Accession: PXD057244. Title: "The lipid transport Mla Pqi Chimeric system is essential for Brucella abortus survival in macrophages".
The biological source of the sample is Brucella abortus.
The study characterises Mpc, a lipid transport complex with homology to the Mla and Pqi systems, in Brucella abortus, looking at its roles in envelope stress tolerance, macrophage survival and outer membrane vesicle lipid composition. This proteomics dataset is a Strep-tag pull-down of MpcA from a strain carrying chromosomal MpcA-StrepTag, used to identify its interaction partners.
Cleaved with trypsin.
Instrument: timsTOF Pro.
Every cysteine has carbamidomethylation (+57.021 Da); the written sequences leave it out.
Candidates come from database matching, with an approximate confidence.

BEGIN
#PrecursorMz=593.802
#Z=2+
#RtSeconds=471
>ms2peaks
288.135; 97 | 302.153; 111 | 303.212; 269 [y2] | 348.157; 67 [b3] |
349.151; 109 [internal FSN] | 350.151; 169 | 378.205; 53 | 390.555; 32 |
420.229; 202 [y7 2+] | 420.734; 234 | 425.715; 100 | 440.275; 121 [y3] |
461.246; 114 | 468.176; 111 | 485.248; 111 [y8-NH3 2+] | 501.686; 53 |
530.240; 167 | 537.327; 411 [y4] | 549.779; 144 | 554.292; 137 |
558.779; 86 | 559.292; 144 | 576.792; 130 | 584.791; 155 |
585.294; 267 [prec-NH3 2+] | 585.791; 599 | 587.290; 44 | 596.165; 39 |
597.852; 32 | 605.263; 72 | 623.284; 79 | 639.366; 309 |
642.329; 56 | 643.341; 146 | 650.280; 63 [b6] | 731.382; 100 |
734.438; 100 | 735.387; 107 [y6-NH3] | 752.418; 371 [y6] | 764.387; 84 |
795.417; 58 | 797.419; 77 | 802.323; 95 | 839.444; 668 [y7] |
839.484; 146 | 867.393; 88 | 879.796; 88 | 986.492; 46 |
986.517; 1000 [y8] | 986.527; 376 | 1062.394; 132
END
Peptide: AEFSNTPHKR
Posterior probability: 99%
Formula: C51H79N17O16; Calculated monoisotopic mass: 1185.5891 Da; Backbone bonds with an ion: 6 of 9; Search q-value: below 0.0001; Protein's organism: Brucella abortus; Precursor neutral mass: 1185.589 Da; Residues the ladder does not order: A1-E2, N5-T6, K9-R10